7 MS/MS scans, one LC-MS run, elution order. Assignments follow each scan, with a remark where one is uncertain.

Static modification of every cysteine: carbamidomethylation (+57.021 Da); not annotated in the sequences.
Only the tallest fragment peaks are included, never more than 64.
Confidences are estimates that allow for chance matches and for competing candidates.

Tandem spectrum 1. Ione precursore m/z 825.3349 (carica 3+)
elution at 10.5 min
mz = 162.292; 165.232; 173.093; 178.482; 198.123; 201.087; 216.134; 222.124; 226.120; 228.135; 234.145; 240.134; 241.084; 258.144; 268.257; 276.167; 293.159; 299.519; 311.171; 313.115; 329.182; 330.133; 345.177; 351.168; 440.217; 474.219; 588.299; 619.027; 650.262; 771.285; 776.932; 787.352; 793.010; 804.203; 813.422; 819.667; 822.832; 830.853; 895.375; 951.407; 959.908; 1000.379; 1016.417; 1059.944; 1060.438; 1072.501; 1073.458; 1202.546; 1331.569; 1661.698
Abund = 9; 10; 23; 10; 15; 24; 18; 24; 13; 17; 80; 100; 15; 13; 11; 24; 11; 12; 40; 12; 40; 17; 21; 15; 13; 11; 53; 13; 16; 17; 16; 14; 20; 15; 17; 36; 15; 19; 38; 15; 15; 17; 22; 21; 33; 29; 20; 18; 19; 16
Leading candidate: EKAEEEGGSEEEGSDRS[+79.9663]PQESK 98%
Fragment assignments:
173.093  y3-H2O^2+
198.123  int. PQ-CO
201.087  int. AE
216.134  y2-H2O
226.120  int. PQ
234.145  y2
240.134  b2-H2O
258.144  b2
311.171  b3-H2O
329.182  b3
330.133  int. AEE
345.177  y3-H2O
440.217  b4-H2O
474.219  y4-NH3
588.299  y5
650.262  y11^2+
813.422  y7-H3PO4
819.667  precursor-NH3^3+
822.832  y14^2+
830.853  y16-H3PO4^2+
895.375  y17-H3PO4^2+
959.908  y18-H3PO4^2+
1000.379  y18-NH3^2+
1059.944  y20-H3PO4^2+
1060.438  y20-H3PO4^2+ 13C
1072.501  y10-H3PO4

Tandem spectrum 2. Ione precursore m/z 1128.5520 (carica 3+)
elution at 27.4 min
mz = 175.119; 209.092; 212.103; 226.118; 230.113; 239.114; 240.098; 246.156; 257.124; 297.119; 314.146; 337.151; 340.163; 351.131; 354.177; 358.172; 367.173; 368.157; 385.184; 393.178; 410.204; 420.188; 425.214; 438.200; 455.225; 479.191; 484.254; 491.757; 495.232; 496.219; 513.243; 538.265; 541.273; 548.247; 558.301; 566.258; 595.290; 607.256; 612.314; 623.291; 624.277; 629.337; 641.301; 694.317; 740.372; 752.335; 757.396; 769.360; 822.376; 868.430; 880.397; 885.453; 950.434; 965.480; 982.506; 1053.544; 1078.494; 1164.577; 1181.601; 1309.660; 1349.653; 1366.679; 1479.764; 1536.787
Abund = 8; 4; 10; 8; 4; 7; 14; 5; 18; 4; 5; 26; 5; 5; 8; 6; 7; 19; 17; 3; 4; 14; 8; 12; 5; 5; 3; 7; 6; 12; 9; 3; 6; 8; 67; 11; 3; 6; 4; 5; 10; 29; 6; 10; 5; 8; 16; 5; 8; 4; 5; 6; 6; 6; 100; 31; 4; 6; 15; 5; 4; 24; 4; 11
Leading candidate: QQQQQQQQQQQQQQQHSAVLAVSPSQNPR 60%; or other 40%
Fragment assignments:
175.119  y1
239.114  b2-H2O
240.098  b2-NH3
257.124  b2
340.163  int. QNP
367.173  b3-H2O
368.157  b3-NH3
385.184  b3
495.232  b4-H2O
496.219  b4-NH3
513.243  b4
623.291  b5-H2O
624.277  b5-NH3
641.301  b5
752.335  b6-NH3
769.360  b6
880.397  b7-NH3

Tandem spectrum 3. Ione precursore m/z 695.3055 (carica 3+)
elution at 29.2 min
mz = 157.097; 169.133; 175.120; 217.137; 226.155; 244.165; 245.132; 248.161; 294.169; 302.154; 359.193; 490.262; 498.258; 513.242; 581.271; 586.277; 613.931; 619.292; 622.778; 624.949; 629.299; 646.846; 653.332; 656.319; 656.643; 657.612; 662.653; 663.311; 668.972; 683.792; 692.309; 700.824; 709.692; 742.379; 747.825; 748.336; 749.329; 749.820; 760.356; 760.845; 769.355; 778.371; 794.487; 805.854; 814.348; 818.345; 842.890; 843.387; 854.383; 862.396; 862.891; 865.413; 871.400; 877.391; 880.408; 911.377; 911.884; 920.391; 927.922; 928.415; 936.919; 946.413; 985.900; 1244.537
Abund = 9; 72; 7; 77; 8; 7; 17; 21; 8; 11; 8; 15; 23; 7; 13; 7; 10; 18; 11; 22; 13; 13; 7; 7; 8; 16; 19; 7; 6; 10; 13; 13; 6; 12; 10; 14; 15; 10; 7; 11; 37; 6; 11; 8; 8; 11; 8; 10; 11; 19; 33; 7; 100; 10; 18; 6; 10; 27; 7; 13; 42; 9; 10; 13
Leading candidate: IMGFHRPGSGS[+79.9663]EEENQTK 65%; or IMGFHRPGS[+79.9663]GSEEENQTK 35%
Fragment assignments (best match):
217.137  a2
245.132  b2
248.161  y2
294.169  int. HR
302.154  b3
359.193  y3-NH3
490.262  y4
498.258  int. GFHR
586.277  b5
613.931  y16^3+
619.292  y5
622.778  y12-H3PO4^2+
657.612  y17^3+
662.653  precursor-H3PO4^3+
700.824  y13-H3PO4^2+
742.379  b6
748.336  y6
749.820  y13^2+
769.355  y14-H3PO4^2+
805.854  b15-H3PO4^2+
818.345  y14^2+
842.890  y15-H3PO4^2+
843.387  y15-H3PO4^2+ 13C
871.400  y16-H3PO4^2+
877.391  y7
911.377  y16-H2O^2+
911.884  y16-NH3^2+
920.391  y16^2+
936.919  y17-H3PO4^2+
946.413  y8-H3PO4
985.900  y17^2+
1244.537  y12-H3PO4

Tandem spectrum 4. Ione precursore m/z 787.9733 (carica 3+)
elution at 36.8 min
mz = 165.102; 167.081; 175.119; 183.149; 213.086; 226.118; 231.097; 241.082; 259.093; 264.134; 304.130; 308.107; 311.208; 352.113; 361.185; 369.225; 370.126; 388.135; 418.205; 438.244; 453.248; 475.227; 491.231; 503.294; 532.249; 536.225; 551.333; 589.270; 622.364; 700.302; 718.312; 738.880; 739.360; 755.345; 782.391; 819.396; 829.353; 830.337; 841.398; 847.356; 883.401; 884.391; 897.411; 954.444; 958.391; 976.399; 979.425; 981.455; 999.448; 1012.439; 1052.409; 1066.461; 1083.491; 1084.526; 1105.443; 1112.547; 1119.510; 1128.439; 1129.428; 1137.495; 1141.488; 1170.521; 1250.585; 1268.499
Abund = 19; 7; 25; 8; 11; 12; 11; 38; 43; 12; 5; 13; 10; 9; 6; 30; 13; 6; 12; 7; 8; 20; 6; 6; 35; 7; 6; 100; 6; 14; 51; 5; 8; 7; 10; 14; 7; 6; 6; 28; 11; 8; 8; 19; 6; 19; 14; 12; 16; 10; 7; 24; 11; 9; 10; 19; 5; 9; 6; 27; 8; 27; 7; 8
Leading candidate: AGPLGGSS[+79.9663]YEEEEEEEGGGGGER 50%; or AGPLGGS[+79.9663]SYEEEEEEEGGGGGER 40%; or AGPLGGSSY[+79.9663]EEEEEEEGGGGGER 10%
Fragment assignments (best match):
175.119  y1
226.118  b3
361.185  y3
370.126  int. EEE-H2O
388.135  int. EEE
418.205  y4
453.248  b6
475.227  y5
532.249  y6
589.270  y7
700.302  y8-H2O
718.312  y8
830.337  y9-NH3
847.356  y9
958.391  y10-H2O
976.399  y10
1105.443  y11
Further peaks fit a co-eluting peptide: MVRPNQDGTLIASCSNDQTVR (3+), giving y4 503.294, y7 819.396, b7 841.398, y8 979.425, y9 1066.461, b10 1112.547, y10 1137.495, y11 1250.585

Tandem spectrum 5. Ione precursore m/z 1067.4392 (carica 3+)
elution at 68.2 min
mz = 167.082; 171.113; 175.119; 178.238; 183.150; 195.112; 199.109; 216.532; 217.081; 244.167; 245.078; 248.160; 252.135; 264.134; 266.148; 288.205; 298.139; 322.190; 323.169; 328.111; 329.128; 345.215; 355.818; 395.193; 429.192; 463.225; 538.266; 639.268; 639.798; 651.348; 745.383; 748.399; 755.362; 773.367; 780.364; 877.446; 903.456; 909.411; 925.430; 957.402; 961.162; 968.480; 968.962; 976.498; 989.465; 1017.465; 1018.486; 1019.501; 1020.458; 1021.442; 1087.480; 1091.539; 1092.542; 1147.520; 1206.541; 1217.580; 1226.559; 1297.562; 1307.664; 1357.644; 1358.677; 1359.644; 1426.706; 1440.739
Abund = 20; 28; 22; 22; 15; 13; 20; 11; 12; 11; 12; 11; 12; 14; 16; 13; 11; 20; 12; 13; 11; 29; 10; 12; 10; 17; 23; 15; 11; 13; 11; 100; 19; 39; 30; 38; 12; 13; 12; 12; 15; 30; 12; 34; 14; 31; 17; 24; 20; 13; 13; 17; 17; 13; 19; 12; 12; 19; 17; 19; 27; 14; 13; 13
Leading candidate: LGEESKEPPS[+79.9663]DEDEEDNDDIEPISEFR 85%; or other 15%
Fragment assignments:
171.113  b2
175.119  y1
322.190  y2
429.192  b4
538.266  y4
651.348  y5
748.399  y6
755.362  b7-H2O
773.367  b7
877.446  y7

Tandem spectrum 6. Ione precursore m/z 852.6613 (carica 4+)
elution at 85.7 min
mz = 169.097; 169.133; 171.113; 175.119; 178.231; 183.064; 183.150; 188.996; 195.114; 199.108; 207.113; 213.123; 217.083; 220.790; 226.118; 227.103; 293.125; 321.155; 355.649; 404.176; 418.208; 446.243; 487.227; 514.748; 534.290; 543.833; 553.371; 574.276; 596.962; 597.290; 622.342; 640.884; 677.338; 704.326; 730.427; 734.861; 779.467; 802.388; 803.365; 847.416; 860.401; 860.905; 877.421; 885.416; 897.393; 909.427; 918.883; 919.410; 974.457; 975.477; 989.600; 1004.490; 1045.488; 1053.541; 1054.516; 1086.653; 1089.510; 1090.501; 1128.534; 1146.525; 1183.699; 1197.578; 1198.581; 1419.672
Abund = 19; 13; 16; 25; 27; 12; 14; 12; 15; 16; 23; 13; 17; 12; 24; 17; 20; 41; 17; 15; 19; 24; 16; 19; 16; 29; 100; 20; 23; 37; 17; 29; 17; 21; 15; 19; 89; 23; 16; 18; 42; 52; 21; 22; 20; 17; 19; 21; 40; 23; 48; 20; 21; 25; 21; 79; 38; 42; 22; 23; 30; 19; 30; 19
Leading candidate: YSVHSIDTAATSTT[+79.9663]PPGS[+79.9663]PPPPPPLPEPPVLK 50%; or YSVHSIDTAATS[+79.9663]TTPPGS[+79.9663]PPPPPPLPEPPVLK 10%; or YSVHSIDTAATST[+79.9663]TPPGS[+79.9663]PPPPPPLPEPPVLK 10%; or YSVHSIDTAATS[+79.9663]TT[+79.9663]PPGSPPPPPPLPEPPVLK 5%; or other 25%
Fragment assignments (best match):
487.227  b4
534.290  int. PPLPE
543.833  y10^2+
553.371  y5
640.884  y12^2+
779.467  y7
802.388  b7
885.416  b8-H2O
974.457  b9
989.600  y9
1045.488  b10
1086.653  y10
1128.534  b11-H2O
1146.525  b11
1183.699  y11

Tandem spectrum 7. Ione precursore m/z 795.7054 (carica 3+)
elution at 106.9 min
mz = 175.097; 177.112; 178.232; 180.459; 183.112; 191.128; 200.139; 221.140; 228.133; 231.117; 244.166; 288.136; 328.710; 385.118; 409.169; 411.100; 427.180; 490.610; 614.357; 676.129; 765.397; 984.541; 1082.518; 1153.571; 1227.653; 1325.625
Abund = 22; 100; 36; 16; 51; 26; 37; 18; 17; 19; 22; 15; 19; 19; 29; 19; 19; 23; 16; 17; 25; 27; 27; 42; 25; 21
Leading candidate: QVDTEEAGMVTAATASNVKAS[+79.9663]PK 45%; or QVDTEEAGMVTAATAS[+79.9663]NVKASPK 10%; or other 45%
Fragment assignments (best match):
200.139  a2
228.133  b2
244.166  y2
288.136  int. GMV
427.180  b4-NH3
984.541  y10-H3PO4
1082.518  y10
1153.571  y11
1227.653  y13-H3PO4
1325.625  y13

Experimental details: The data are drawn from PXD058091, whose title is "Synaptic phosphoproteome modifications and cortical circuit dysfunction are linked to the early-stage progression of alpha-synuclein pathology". Taxon: Mus musculus. Recorded for this sample: strain: C57; material: sensorimotor cortex homogenate; treatment: monomeric alpha-synuclein (control); time: 3 months post-injection; extract: phosphopeptide enrichment (PolyMAC). Proteins were subjected to digestion with trypsin. Spectra were recorded on Orbitrap Fusion Lumos using HCD fragmentation.